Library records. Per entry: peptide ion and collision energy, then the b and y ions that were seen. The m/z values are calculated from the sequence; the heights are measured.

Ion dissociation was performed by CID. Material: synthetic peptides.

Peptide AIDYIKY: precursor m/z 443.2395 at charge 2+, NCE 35
m/z 701.350: 100.00 (y5) / m/z 704.398: 26.00 (b6) / m/z 185.128: 25.00 (b2) / m/z 182.081: 24.00 (y1) / m/z 576.303: 21.00 (b5) /
m/z 586.324: 13.00 (y4) / m/z 300.155: 10.00 (b3) / m/z 423.260: 8.00 (y3) / m/z 352.703: 7.00 (b6^2) / m/z 310.176: 6.00 (y2) /
m/z 463.219: 6.00 (b4) / m/z 407.721: 1.00 (y6^2)

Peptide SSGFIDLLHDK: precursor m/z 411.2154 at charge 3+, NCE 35
m/z 529.287: 100.00 (y9^2) / m/z 572.803: 23.16 (y10^2) / m/z 175.071: 13.68 (b2) / m/z 399.199: 12.63 (y3) / m/z 313.187: 10.53 (y5^2) /
m/z 500.777: 8.42 (y8^2) / m/z 147.113: 7.37 (y1) / m/z 427.243: 7.37 (y7^2) / m/z 370.701: 2.11 (y6^2) / m/z 485.753: 2.11 (b9^2) /
m/z 543.267: 2.11 (b10^2) / m/z 607.272: 2.11 (b6) / m/z 262.140: 1.05 (y2) / m/z 379.161: 1.05 (b4) / m/z 512.283: 1.05 (y4)

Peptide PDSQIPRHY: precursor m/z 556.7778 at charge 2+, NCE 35
m/z 572.294: 100.00 (y4) / m/z 450.738: 50.00 (y7^2) / m/z 466.241: 37.99 (b8^2) / m/z 475.241: 37.01 (y3) / m/z 541.262: 30.00 (b5) /
m/z 685.378: 24.00 (y5) / m/z 428.178: 18.99 (b4) / m/z 900.469: 17.00 (y7) / m/z 508.251: 11.00 (y8^2) / m/z 182.081: 9.00 (y1) /
m/z 931.474: 8.00 (b8) / m/z 213.087: 6.00 (b2) / m/z 794.416: 6.00 (b7) / m/z 813.437: 6.00 (y6) / m/z 300.119: 5.00 (b3) /
m/z 319.140: 4.00 (y2) / m/z 638.314: 4.00 (b6) / m/z 286.651: 3.00 (y4^2) / m/z 343.193: 3.00 (y5^2) / m/z 397.711: 3.00 (b7^2) /
m/z 407.222: 3.00 (y6^2) / m/z 1015.496: 3.00 (y8)

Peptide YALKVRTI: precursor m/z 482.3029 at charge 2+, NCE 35
m/z 365.253: 100.00 (y6^2) / m/z 488.319: 83.98 (y4) / m/z 616.414: 75.98 (y5) / m/z 235.108: 56.98 (b2) / m/z 400.771: 54.00 (y7^2) /
m/z 729.498: 54.00 (y6) / m/z 389.251: 32.01 (y3) / m/z 416.756: 28.00 (b7^2) / m/z 308.711: 15.00 (y5^2) / m/z 348.192: 12.00 (b3) /
m/z 366.232: 12.00 (b6^2) / m/z 575.355: 11.00 (b5) / m/z 832.504: 9.00 (b7) / m/z 238.647: 6.00 (b4^2) / m/z 233.150: 5.00 (y2) /
m/z 476.287: 4.00 (b4) / m/z 731.456: 4.00 (b6) / m/z 800.535: 4.00 (y7) / m/z 244.663: 2.00 (y4^2)

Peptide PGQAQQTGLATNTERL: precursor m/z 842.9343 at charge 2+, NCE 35
m/z 974.527: 100.00 (y9) / m/z 1075.574: 91.99 (y10) / m/z 804.421: 89.99 (y7) / m/z 733.384: 83.01 (y6) / m/z 777.387: 77.98 (b15^2) /
m/z 1203.633: 66.99 (y11) / m/z 632.336: 34.01 (y5) / m/z 1331.691: 32.01 (y12) / m/z 610.294: 23.00 (b6) / m/z 917.505: 22.00 (y8) /
m/z 1402.729: 21.00 (y13) / m/z 482.236: 20.00 (b5) / m/z 881.448: 20.00 (b9) / m/z 952.485: 18.99 (b10) / m/z 283.140: 18.01 (b3) /
m/z 354.177: 18.01 (b4) / m/z 518.293: 18.01 (y4) / m/z 768.363: 18.01 (b8) / m/z 711.342: 14.00 (b7) / m/z 794.408: 11.00 (y15^2) /
m/z 288.203: 9.00 (y2) / m/z 417.246: 8.00 (y3) / m/z 1167.575: 8.00 (b12) / m/z 1397.666: 7.00 (b14) / m/z 1053.532: 6.00 (b11) /
m/z 765.897: 5.00 (y14^2) / m/z 701.868: 3.00 (y13^2) / m/z 1268.623: 3.00 (b13) / m/z 538.291: 2.00 (y10^2) / m/z 602.320: 2.00 (y11^2) /
m/z 666.349: 2.00 (y12^2) / m/z 1587.808: 2.00 (y15) / m/z 1530.787: 1.00 (y14)

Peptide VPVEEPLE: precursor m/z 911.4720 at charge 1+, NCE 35
m/z 554.282: 100.00 (b5) / m/z 358.197: 27.00 (y3) / m/z 764.419: 27.00 (b7) / m/z 425.239: 9.00 (b4) / m/z 812.404: 9.00 (y7) /
m/z 487.240: 5.00 (y4) / m/z 651.335: 5.00 (b6) / m/z 616.282: 2.00 (y5) / m/z 261.145: 1.00 (y2) / m/z 296.197: 1.00 (b3)

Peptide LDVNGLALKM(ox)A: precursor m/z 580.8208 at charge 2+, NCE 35
m/z 549.307: 100.00 (y5) / m/z 536.297: 89.99 (b10^2) / m/z 365.185: 68.31 (y3) / m/z 924.551: 48.34 (b9) / m/z 478.269: 43.33 (y4) /
m/z 796.456: 43.33 (b8) / m/z 833.455: 36.67 (y8) / m/z 466.765: 35.01 (y9^2) / m/z 719.412: 33.33 (y7) / m/z 237.090: 31.67 (y2) /
m/z 462.779: 25.00 (b9^2) / m/z 612.335: 18.33 (b6) / m/z 662.391: 18.33 (y6) / m/z 683.372: 18.33 (b7) / m/z 932.523: 18.33 (y9) /
m/z 229.118: 13.33 (b2) / m/z 328.187: 13.33 (b3) / m/z 442.230: 13.33 (b4) / m/z 499.251: 13.33 (b5) / m/z 524.279: 8.33 (y10^2) /
m/z 417.231: 3.33 (y8^2) / m/z 1047.550: 3.33 (y10)

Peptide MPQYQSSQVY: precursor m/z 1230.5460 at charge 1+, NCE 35
m/z 1049.472: 100.00 (b9) / m/z 950.404: 28.00 (b8) / m/z 648.281: 17.00 (b5) / m/z 735.313: 8.00 (b6) / m/z 874.394: 7.00 (y7) /
m/z 822.345: 5.00 (b7) / m/z 711.331: 4.00 (y6) / m/z 520.222: 3.00 (b4) / m/z 1099.505: 3.00 (y9) / m/z 1002.453: 2.00 (y8) /
m/z 496.240: 1.00 (y4)

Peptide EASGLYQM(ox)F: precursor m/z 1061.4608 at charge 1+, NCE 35
m/z 861.381: 100.00 (y7) / m/z 604.244: 71.63 (y4) / m/z 896.382: 56.74 (b8) / m/z 441.180: 52.69 (y3) / m/z 749.346: 29.74 (b7) /
m/z 621.288: 28.37 (b6) / m/z 774.349: 28.37 (y6) / m/z 313.122: 12.16 (y2) / m/z 717.328: 9.46 (y5) / m/z 458.225: 2.70 (b5) /
m/z 932.418: 2.70 (y8)

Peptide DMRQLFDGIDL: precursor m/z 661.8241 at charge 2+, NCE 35
m/z 1076.573: 100.00 (y9) / m/z 538.763: 64.01 (b9^2) / m/z 596.277: 62.99 (b10^2) / m/z 791.387: 45.00 (b6) / m/z 644.318: 36.01 (b5) /
m/z 247.075: 29.00 (b2) / m/z 906.414: 25.00 (b7) / m/z 532.261: 21.00 (y5) / m/z 792.414: 20.00 (y7) / m/z 679.330: 17.00 (y6) /
m/z 963.435: 16.00 (b8) / m/z 531.234: 7.00 (b4) / m/z 1191.546: 7.00 (b10) / m/z 417.234: 6.00 (y4) / m/z 482.221: 6.00 (b8^2) /
m/z 403.176: 5.00 (b3) / m/z 920.472: 4.00 (y8) / m/z 360.213: 2.00 (y3) / m/z 604.311: 2.00 (y10^2)

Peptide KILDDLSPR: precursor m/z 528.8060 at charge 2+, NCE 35
m/z 815.426: 100.00 (y7) / m/z 472.288: 77.00 (y4) / m/z 702.342: 29.00 (y6) / m/z 242.186: 16.00 (b2) / m/z 587.315: 16.00 (y5) /
m/z 585.324: 15.00 (b5) / m/z 355.270: 9.00 (b3) / m/z 359.204: 8.00 (y3) / m/z 470.297: 7.00 (b4) / m/z 272.172: 5.00 (y2) /
m/z 698.408: 4.00 (b6) / m/z 175.119: 3.00 (y1) / m/z 785.440: 3.00 (b7) / m/z 464.759: 2.00 (y8^2) / m/z 393.224: 1.00 (b7^2)